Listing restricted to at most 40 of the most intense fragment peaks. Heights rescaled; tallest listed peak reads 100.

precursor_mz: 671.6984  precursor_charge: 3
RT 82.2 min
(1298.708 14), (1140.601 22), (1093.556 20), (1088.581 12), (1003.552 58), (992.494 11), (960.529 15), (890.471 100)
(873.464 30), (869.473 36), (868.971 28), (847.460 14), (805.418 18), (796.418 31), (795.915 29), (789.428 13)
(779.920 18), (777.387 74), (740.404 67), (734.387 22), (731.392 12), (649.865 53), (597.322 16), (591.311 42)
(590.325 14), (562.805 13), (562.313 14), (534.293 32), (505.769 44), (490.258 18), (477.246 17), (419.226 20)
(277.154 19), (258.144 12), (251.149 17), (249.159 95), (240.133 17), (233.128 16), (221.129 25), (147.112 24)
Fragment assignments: y1 +K = 147.11, y4 +SGQ = 419.23, y5 +A = 490.26, y6 +T = 591.31, y7 +W = 777.39, y8 +I = 890.47, y9 +I = 1003.55, y10 +H = 1140.60, y13++ +PEI = 740.40, y15++ +KE = 868.97, b2 +YL = 277.15, b4 +KE = 534.29, b7 +PEI = 873.46, b8++ +H = 505.77, b9++ +I = 562.31, y2-NH3 = 258.14, y13-H2O++ = 731.39, y14-H2O++ = 795.92, y14-NH3++ = 796.42, b13-NH3++ = 789.43, a2 = 249.16, int(IH) = 251.15, int(PEIH) = 477.25, int(PEIHI) = 590.33, y15++ M+1 = 869.47
Ranking:
#1 YLKEPEIHIIWTASGQK 0.99
Formula: C94H145N23O26; Mass error: +0.1 ppm; Share of listed intensity explained: 75%; Bonds covered: 10 of 16; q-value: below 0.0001; Source protein: Bacteriocin-associated integral membrane protein (BATR1942_20270, A0ABM5M486); Residues whose order the peaks leave open: Y1-L2, K3-E4, P5-I7, S14-Q16

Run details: The sample was obtained from Bacillus atrophaeus ATCC 9372. Conditions of this sample: strain: ATCC 9372; material: spores; extract: SDS-PAGE single band, trypsin digest. Digestion: trypsin. Data acquired on Q Exactive HF.